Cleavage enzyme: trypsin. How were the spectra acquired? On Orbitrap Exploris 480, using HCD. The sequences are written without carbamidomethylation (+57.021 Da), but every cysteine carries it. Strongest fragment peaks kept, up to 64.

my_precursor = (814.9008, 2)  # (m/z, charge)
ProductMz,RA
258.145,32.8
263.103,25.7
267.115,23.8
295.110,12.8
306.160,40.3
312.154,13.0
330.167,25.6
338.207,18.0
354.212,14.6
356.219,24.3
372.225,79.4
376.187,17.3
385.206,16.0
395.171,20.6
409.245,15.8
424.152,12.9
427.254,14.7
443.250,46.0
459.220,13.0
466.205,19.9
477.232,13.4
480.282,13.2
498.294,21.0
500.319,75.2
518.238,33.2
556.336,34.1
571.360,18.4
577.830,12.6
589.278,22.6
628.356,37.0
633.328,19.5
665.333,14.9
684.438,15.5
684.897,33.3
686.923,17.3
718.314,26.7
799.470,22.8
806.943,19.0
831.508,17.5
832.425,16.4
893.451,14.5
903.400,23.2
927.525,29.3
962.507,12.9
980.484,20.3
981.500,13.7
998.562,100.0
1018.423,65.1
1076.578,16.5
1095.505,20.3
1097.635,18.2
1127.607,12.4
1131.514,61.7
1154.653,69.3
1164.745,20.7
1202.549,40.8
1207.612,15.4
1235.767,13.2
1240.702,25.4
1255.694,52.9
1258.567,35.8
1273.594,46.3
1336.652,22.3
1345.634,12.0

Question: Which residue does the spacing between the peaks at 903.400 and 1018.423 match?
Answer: The distance between the peaks is 115.023, which fits the residue mass of aspartate (D), 115.027.

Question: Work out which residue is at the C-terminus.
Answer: Residue: arginine (R).

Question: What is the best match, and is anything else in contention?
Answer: {"ELLAAIDNAEAPDMR": "confident"}

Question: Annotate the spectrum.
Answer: {"306.160": "y2+", "518.238": "y4+", "589.278": "y5+", "718.314": "y6+", "903.400": "y8+", "1018.423": "y9+", "1131.514": "y10+", "1202.549": "y11+", "1273.594": "y12+", "356.219": "b3+", "427.254": "b4+", "498.294": "b5+", "338.207": "b3-H2O+", "409.245": "b4-H2O+", "480.282": "b5-H2O+"}

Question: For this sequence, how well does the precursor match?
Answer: Theoretical m/z 814.9011; mass error -0.3 ppm.

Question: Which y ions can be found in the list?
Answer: y2, y4, y5, y6, y8, y9, y10, y11 and y12.

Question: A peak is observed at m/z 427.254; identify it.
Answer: Identity of m/z 427.254: b4+ - the first 4 residues (ELLA), charge 1+.